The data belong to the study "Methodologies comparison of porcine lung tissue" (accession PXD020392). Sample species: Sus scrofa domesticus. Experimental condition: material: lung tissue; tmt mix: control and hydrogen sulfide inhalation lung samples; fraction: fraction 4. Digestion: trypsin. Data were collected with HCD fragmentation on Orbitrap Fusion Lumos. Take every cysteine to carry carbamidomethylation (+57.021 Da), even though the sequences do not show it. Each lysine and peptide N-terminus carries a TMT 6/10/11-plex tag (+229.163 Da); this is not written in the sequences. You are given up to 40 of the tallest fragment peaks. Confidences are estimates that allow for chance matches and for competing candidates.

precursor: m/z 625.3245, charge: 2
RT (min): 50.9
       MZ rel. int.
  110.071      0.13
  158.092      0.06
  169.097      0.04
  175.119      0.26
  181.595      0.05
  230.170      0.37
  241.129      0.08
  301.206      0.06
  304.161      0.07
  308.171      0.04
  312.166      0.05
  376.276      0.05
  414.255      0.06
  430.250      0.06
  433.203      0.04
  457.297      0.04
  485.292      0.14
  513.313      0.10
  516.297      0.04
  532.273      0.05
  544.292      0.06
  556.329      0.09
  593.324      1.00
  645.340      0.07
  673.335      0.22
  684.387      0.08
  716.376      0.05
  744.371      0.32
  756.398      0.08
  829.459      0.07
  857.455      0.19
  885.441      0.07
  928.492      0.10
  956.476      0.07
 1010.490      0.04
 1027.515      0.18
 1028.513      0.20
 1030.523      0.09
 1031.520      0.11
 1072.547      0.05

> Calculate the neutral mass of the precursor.
1248.634 Da, obtained as 2 × (m/z − 1.00728).

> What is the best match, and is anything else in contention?
AENEALAM[Oxidation]R (confidence 99%)

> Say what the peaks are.
593.32 precursor-CH4SO++
230.17 whole tag
744.37 b5
175.12 y1
673.34 b4
857.46 b6
513.31 y5-CH4SO
928.49 b7
756.40 y7-CH4SO
645.34 a4
885.44 y8-CH4SO
829.46 a6
301.21 b1
158.09 y1-NH3
430.25 b2
544.29 b3
716.38 a5
516.30 a3

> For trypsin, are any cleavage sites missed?
Missed sites: 0.

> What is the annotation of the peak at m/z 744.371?
The peak at m/z 744.371 is the ion b5, which here means the first 5 residues (AENEA), charge 1+.